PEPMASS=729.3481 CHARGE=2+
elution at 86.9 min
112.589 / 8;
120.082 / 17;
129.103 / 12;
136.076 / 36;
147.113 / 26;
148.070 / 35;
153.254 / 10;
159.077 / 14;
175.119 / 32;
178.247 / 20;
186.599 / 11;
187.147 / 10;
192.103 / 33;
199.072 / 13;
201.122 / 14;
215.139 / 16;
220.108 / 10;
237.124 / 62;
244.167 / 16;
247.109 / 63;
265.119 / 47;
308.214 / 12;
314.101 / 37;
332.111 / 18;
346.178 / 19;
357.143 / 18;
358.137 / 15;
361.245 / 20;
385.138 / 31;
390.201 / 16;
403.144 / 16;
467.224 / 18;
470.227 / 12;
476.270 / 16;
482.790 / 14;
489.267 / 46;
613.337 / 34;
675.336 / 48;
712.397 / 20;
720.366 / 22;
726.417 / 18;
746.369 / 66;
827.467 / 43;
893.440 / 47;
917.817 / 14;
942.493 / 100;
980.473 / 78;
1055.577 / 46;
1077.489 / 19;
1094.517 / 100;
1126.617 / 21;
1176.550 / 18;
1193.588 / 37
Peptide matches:
1. YTVNSFAADVQDK: 0.99
PTMs: none | Calculated monoisotopic mass: 1456.6834 Da | Bond coverage: 9 of 12 | Protein: VWFA domain-containing protein (CELE_T19D12.4, O76836) | Residues: 88-100 | Taxon: Caenorhabditis elegans | Measured neutral mass: 1456.682 Da
Assigned peaks: 120.082 is immonium F | 129.103 is y1-H2O+ | 136.076 is immonium Y | 147.113 is y1+ | 201.122 is internal TV | 237.124 is a2+ | 247.109 is b2-H2O+ | 265.119 is b2+ | 346.178 is b3-H2O+ | 390.201 is y3+ | 489.267 is y4+ | 675.336 is y6+ | 746.369 is y7+ | 893.440 is y8+ | 980.473 is y9+ | 1077.489 is y10-NH3+ | 1094.517 is y10+ | 1176.550 is y11-NH3+ | 1193.588 is y11+

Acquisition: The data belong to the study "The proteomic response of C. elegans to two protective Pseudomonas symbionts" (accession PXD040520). The origin of the sample is Caenorhabditis elegans. Recorded for this sample: material: whole body; genotype: wild type; treatment: Escherichia coli OP50 (control); time: 12 h post L4 (young adult); medium: peptone-free medium plates. Protein digestion was performed with trypsin. Acquisition details: instrument Orbitrap Fusion Lumos, fragmentation HCD.